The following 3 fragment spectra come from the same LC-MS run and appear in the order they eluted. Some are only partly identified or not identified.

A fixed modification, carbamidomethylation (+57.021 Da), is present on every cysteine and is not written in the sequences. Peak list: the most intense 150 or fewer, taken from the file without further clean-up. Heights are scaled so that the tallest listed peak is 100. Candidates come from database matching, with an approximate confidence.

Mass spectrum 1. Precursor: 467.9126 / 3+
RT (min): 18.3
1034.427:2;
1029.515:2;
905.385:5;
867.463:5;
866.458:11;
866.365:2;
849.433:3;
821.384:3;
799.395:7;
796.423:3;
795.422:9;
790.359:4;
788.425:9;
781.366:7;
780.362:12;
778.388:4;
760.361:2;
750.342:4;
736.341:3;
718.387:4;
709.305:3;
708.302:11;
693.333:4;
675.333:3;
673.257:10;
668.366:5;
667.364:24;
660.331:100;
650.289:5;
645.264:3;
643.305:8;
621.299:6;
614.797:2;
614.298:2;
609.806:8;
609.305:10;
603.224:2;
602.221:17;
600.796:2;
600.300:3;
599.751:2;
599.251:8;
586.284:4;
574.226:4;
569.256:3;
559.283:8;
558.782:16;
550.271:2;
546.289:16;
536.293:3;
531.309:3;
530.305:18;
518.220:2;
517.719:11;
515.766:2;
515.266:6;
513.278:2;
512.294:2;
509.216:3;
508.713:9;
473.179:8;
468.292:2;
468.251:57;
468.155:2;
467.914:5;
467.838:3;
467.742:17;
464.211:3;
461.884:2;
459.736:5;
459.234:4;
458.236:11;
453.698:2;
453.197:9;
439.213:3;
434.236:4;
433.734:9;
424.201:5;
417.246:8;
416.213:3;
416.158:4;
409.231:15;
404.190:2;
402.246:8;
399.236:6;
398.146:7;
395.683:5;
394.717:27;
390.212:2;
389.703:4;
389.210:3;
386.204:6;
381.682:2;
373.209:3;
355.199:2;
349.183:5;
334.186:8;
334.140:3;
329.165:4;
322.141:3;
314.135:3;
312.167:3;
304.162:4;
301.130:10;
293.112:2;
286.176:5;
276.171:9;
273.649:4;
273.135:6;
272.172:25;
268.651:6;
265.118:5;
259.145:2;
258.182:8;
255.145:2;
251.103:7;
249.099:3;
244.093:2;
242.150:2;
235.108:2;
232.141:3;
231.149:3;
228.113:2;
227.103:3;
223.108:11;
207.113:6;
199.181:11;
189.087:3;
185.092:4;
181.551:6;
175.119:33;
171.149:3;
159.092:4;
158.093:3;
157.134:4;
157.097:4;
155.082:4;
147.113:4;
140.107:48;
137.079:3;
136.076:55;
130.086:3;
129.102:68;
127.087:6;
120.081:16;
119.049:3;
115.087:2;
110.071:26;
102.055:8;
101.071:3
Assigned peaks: Q immonium 101.071 | H immonium 110.071 | Y immonium 136.076 | Y immonium iso1 137.079 | a1 157.134 | y1-NH3 158.093 | y1 175.119 | a2 258.182 | b2 286.176 | b5++ 304.162 | SYA internal 322.141 | y5++ 334.186 | b3-H2O 355.199 | b3 373.209 | y6-NH3++ 389.703 | y3 402.246 | y7++ 433.734 | y7++ iso1 434.236 | precursor+++ 467.914 | y4-H2O 512.294 | y4-NH3 513.278 | y8++ 515.266 | y8++ iso1 515.766 | y4 530.305 | y4 iso1 531.309 | y9-NH3++ 550.271 | y9++ 558.782 | y9++ iso1 559.283 | y10-H2O++ 600.300 | y10-H2O++ iso1 600.796 | y10++ 609.305 | y10++ iso1 609.806 | y5 667.364 | y5 iso1 668.366 | y6 795.422 | y6 iso1 796.423 | y7-NH3 849.433 | y7 866.458 | y7 iso1 867.463 | y8 1029.515
Candidate sequences:
  K(prop)TSYAQHQQVR, probability 90%
Modifications: propionylation on K1; Precursor mass error: -0.1 ppm; From protein: Small ribosomal subunit protein eS1 (RPS3A, P61247); Order taken from the database: Q9-V10

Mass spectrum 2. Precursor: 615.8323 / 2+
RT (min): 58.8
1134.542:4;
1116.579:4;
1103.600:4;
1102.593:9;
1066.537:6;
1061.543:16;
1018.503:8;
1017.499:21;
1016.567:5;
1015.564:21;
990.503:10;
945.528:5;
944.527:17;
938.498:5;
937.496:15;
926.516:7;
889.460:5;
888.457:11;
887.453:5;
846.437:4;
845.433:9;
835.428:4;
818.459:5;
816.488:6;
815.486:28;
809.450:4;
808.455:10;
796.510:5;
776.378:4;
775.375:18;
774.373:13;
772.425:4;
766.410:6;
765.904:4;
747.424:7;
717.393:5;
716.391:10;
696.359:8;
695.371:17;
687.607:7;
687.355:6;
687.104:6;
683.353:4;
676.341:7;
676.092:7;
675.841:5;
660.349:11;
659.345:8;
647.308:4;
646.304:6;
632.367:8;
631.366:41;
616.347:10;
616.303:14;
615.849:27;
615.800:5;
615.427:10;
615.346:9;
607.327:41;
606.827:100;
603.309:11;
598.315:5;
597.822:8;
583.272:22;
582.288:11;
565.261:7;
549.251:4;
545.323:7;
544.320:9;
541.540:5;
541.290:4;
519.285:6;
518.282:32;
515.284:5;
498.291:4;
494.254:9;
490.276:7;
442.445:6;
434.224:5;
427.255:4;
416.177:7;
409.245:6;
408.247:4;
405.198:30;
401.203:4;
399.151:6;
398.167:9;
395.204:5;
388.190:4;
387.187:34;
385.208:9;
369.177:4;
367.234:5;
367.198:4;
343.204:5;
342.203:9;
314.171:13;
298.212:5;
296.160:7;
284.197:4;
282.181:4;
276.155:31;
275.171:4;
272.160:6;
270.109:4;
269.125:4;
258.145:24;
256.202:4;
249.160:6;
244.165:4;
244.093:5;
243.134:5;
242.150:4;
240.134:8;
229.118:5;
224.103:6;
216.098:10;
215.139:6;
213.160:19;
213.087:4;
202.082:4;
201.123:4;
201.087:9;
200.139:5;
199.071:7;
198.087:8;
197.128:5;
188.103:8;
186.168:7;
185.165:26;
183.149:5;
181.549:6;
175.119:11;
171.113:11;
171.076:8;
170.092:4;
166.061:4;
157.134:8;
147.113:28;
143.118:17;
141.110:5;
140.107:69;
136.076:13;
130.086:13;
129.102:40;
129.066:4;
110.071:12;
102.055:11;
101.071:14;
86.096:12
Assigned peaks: L/I immonium 86.096 | a1 101.071 | E immonium 102.055 | y1-H2O 129.102 | y1-NH3 130.086 | y1 147.113 | a2 188.103 | b2-H2O 198.087 | b2-NH3 199.071 | AE internal 201.087 | IE-CO internal 215.139 | b2 216.098 | IE internal 243.134 | y2-H2O 258.145 | b3-H2O 269.125 | b3-NH3 270.109 | y2 276.155 | EK(prop)-H2O internal 296.160 | K(prop)L internal 298.212 | EK(prop) internal 314.171 | AEK(prop)-H2O internal 367.198 | AEK(prop) internal 385.208 | y3-H2O 387.187 | y3-H2O iso1 388.190 | b4-H2O 398.167 | b4-NH3 399.151 | y3 405.198 | y6++ 408.247 | EK(prop)L-H2O internal 409.245 | b4 416.177 | EK(prop)L internal 427.255 | AEK(prop)L internal 498.291 | y4 518.282 | y4 iso1 519.285 | b5-H2O 582.288 | b5-NH3 583.272 | precursor-H2O++ 606.827 | precursor-H2O++ iso1 607.327 | y5 631.366 | y5 iso1 632.367 | b6-H2O 695.371 | b6-NH3 696.359 | b7-H2O 808.455 | y6 815.486 | y6 iso1 816.488 | y7-H2O 926.516 | b8-H2O 937.496 | b8-H2O iso1 938.498 | y7 944.527 | y7 iso1 945.528 | y8 1015.564 | y8 iso1 1016.567 | b9-H2O 1066.537 | y9 1102.593 | y9 iso1 1103.600
Candidate sequences:
  QSAEK(prop)LIEEK, probability 90%
Modifications: propionylation on K5; Precursor mass error: -0.2 ppm; From protein: Nucleolar RNA helicase 2 (DDX21, Q9NR30); Order taken from the database: none

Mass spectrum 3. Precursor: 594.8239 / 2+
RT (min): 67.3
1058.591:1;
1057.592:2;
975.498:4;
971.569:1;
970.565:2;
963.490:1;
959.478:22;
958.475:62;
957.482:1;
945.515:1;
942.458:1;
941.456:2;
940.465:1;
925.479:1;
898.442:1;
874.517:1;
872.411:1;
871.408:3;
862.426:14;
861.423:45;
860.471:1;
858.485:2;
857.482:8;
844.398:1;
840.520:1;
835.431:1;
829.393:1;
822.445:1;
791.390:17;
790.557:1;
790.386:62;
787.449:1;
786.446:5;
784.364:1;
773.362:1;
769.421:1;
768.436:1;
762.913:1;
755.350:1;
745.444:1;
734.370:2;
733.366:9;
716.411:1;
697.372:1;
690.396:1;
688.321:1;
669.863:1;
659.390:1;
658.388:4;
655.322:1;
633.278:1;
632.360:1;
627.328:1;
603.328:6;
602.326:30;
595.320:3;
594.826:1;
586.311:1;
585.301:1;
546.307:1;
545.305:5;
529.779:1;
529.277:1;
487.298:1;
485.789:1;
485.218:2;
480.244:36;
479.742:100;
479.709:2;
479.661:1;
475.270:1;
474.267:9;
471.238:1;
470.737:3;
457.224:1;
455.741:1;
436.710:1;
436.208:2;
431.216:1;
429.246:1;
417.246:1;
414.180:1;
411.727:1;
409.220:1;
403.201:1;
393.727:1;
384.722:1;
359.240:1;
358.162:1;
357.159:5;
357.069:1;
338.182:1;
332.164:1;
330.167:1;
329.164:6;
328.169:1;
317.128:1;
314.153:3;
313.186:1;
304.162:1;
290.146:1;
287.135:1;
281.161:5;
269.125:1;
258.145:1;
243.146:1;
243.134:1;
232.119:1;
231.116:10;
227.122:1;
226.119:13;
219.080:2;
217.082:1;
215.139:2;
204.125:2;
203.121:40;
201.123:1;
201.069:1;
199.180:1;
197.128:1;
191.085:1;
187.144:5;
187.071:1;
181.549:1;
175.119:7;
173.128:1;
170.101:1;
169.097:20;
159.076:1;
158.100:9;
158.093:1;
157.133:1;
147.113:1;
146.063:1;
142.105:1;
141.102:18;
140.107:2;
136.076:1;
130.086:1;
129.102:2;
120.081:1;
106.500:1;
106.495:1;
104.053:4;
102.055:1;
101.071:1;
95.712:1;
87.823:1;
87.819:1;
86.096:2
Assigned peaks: L/I immonium 86.096 | Q immonium 101.071 | M immonium 104.053 | y1-NH3 158.093 | y1 175.119 | a2 191.085 | b2-H2O 201.069 | b2 219.080 | y2 290.146 | b3-H2O 314.153 | b3 332.164 | y5-H2O++ 384.722 | y5++ 393.727 | b4 403.201 | y6++ 429.246 | y3 474.267 | y3 iso1 475.270 | y7++ 485.789 | precursor++ 594.826 | y4 658.388 | y4 iso1 659.390 | b6-H2O 697.372 | y5-H2O 768.436 | y5-NH3 769.421 | y5 786.446 | y5 iso1 787.449 | y6 857.482 | y6 iso1 858.485 | y7 970.565 | y7 iso1 971.569 | y8 1057.592 | y8 iso1 1058.591
Candidate sequences:
  MSLAQK(prop)K(prop)DR, probability 40%

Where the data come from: Organisms in this study: Escherichia coli and Homo sapiens. Sample details: strain: A549; material: cells; treatment: 4% formaldehyde fixation; dose: 1 mM labeling reagent; time: 30 min labeling; medium: Ham's F-12K with 10% FBS. The peptides result from digestion with trypsin. MS instrument: Orbitrap Eclipse | fragmentation: HCD.